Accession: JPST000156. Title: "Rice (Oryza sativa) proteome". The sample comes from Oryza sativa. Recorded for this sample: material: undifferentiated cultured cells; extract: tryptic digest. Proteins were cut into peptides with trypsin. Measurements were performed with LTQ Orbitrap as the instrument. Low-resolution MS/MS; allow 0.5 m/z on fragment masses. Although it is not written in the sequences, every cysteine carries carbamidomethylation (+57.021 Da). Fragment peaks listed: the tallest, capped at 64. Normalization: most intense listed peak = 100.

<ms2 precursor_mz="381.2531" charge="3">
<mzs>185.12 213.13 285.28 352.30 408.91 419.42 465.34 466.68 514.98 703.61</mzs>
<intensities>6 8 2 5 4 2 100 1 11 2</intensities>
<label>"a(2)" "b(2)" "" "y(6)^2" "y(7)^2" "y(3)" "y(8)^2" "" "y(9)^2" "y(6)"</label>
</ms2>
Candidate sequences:
#1 LVILGVKPFR (confidence 99%)
Modified residues: none
Molecular formula: C56H96N14O11
Theoretical neutral mass: 1140.7383 Da
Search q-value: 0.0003
Precursor neutral mass: 1140.737 Da
Order taken from the database: G5-K7, P8-R10